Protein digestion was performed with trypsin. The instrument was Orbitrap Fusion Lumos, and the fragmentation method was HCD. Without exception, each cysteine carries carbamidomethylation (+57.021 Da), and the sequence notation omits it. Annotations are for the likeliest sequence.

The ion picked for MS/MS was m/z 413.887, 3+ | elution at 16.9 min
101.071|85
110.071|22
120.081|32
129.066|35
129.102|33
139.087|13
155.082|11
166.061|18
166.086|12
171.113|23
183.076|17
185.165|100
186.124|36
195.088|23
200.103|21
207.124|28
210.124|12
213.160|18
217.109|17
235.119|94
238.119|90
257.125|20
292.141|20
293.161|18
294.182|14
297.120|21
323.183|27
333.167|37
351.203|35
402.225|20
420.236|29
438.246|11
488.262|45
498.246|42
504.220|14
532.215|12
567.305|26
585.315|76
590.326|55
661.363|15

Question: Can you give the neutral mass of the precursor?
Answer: 1238.639 Da. Working: subtract the proton mass 1.00728 from the m/z, then multiply by 3.

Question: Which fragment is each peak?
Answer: 166.086 [y(1) +F], 294.182 [y(2) +K], 351.203 [y(3) +G], 488.262 [y(4) +H], 585.315 [y(5) +P], 293.161 [y(5) 2+], 213.160 [b(2) +VL], 185.165 [a(2)], 257.125 [int. GAQ], 292.141 [int. PHG], 323.183 [int. HGK], 420.236 [int. PHGK], 101.071 [immonium Q], 110.071 [immonium H], 120.081 [immonium F]

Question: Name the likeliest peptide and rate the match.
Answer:
- VLGAQADPHGKF | 99%

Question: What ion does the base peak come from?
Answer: m/z: 185.165 | Ion: a(2) | Description: the first 2 residues (VL), charge 1+, minus CO

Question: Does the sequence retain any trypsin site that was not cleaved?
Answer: 1 missed: after K11.

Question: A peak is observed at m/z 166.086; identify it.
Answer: Ion: y(1). m/z: 166.086. Corresponds to the last residue (F), charge 1+.

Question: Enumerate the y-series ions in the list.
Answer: y1, y2, y3, y4 and y5.